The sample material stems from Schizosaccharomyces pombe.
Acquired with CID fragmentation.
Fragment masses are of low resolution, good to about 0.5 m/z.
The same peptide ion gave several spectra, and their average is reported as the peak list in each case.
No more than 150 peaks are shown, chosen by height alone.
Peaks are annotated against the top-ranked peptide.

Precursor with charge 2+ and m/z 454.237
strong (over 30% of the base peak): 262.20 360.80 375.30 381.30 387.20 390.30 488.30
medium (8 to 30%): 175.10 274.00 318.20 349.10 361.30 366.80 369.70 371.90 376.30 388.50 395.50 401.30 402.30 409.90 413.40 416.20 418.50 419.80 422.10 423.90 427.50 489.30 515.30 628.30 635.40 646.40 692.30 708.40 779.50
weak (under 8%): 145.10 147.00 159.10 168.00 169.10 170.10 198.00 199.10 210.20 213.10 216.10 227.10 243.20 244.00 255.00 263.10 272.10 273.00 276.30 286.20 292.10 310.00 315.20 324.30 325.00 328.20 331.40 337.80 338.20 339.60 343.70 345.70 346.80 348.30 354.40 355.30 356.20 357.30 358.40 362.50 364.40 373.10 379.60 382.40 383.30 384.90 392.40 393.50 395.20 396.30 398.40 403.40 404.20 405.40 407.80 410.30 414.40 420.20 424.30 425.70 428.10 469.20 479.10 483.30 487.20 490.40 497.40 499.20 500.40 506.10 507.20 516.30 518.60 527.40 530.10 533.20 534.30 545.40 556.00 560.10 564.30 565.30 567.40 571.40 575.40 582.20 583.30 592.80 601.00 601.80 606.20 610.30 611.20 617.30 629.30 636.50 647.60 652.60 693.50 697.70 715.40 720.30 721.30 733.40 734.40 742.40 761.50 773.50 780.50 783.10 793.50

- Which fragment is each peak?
  y1 at 175.10, b3 at 216.10, y2 at 262.20, y5^2 at 318.20, y3 at 375.30, y3+i at 376.30, y7-18^2 at 381.30, y7^2 at 390.30, b5 at 420.20, y4 at 488.30, y4+i at 489.30, b6-18 at 515.30, b6-18+i at 516.30, b6 at 533.20, b7-18 at 628.30, b7-18+i at 629.30, y5 at 635.40, y5+i at 636.50, b7 at 646.40, b7+i at 647.60, y6 at 692.30, b8-18 at 715.40, b8 at 733.40, b8+i at 734.40, y7 at 779.50, y7+i at 780.50

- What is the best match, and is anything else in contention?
  AGSGM[Oxidation]ILSR, 0.99

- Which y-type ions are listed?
  y1, y2, y3, y4, y5, y6 and y7.

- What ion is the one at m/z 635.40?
  Assignment for m/z 635.40: y5, i.e. the last 5 residues (MILSR), charge 1+.